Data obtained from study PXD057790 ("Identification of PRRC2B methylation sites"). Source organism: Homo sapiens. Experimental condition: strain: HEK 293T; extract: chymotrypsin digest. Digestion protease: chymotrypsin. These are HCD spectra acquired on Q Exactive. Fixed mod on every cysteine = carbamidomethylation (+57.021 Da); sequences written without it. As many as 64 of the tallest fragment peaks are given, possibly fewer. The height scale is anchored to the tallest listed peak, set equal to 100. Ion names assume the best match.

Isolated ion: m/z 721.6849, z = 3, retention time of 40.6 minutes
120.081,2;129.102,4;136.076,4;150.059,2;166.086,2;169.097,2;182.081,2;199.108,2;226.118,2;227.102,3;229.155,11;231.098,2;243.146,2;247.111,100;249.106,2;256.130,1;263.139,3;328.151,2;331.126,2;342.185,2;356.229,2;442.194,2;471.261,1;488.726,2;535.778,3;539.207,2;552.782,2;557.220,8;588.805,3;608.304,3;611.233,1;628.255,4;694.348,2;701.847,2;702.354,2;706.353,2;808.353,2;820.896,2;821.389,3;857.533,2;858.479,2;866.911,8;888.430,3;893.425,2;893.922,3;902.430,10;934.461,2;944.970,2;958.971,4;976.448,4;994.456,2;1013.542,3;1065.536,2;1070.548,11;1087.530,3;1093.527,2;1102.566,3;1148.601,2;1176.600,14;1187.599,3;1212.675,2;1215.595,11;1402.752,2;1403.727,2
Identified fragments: 150.059 y1 +M; 247.111 y2 +P; 243.146 b2 +NK; 356.229 b3 +L; 471.261 b4 +D; 1013.542 b9; 1176.600 b10 +Y; 588.805 b10²⁺; 701.847 b12²⁺ +PE; 866.911 b15²⁺ +TND; 902.430 b16²⁺ +A; 958.971 b17²⁺ +I; 342.185 y3-H2O; 226.118 b2-NH3; 893.425 b16-H2O²⁺; 893.922 b16-NH3²⁺; 1148.601 a10; 199.108 internal PE-CO; 227.102 internal PE; 231.098 internal ET; 328.151 internal PET; 331.126 internal TND; 442.194 internal PETN; 557.220 internal PETND; 628.255 internal PETNDA; 136.076 imm(Y); 702.354 b12²⁺ isotope
Sequence: NKLDVRDTAYPETNDAIPM
Reliability: 0.99
PTMs: none | Elemental formula: C92H147N25O33S | Monoisotopic mass: 2162.0314 Da | Precursor error: +0.7 ppm | Cleavages seen: 10 of 18 | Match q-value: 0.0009 | From protein: Structural maintenance of chromosomes protein 3 (SMC3, Q9UQE7) | Location: 591-609 | Organism: Homo sapiens | Specificity: one end was not made by the enzyme | Order not fixed by the main ion series: N1-K2, V5-A9, P11-E12, T13-D15